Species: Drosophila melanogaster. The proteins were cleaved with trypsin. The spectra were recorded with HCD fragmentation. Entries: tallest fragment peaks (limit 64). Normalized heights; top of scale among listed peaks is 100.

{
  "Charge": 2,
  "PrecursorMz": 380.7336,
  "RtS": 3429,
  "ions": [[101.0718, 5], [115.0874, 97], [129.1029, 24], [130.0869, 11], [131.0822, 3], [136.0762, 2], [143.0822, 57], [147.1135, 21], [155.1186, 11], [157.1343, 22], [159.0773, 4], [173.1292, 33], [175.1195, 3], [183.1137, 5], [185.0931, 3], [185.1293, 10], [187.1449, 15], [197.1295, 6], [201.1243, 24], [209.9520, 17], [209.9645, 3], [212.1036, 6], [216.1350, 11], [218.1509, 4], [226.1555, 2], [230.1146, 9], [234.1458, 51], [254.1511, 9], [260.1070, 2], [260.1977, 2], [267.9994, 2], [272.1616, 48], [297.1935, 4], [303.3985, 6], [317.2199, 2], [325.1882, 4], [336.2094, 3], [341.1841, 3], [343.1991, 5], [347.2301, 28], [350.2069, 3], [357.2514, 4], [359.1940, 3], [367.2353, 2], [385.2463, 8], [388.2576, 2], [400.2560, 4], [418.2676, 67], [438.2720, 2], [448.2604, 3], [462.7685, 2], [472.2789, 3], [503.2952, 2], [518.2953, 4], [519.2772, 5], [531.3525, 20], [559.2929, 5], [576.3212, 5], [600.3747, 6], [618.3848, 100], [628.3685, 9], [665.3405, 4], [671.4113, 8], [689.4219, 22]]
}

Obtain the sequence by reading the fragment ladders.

The precursor at m/z 380.7336 with charge 2+ has a neutral mass of 759.453 Da.

y-ion series, C-terminus onward, starting at 19.018 (water plus a proton):
y1 147.1135: +128.0957 = K
y2 234.1458: +87.0323 = S
y3 347.2301: +113.0843 = L/I
y4 418.2676: +71.0375 = A
y5 531.3525: +113.0849 = L/I
y6 618.3848: +87.0323 = S
y7 689.4219: +71.0371 = A
From the final y ion to the whole peptide (MH+): 71.04 = A

b ladder (N-terminus first), start = proton (1.007):
b2 143.0822: +142.0749 = tentatively A + A
b3 230.1146: +87.0324 = S
b4 343.1991: +113.0845 = L/I

Record: peptide AASIALSK, matched; mass 759.449 Da, calculated. Note that the steps do not separate L from I.

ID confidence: secure, 99%
Peak assignments: 618.3848 y6; 115.0874 a2; 418.2676 y4; 143.0822 b2; 234.1458 y2; 272.1616 internal ASI; 347.2301 y3; 129.1029 y1-18; 201.1243 y4-17^2+; 689.4219 y7; 157.1343 internal IA-28; 147.1135 y1; 531.3525 y5; 216.1350 y2-18; 130.0869 y1-17; 185.1293 internal IA; 230.1146 b3; 254.1511 internal ASI-18; 385.2463 internal SIAL; 671.4113 y7-18; 600.3747 y6-18; 212.1036 b3-18; 343.1991 b4; 159.0773 internal AS; 325.1882 b4-18; 400.2560 y4-18; 336.2094 y7-18^2+; 131.0822 internal AS-28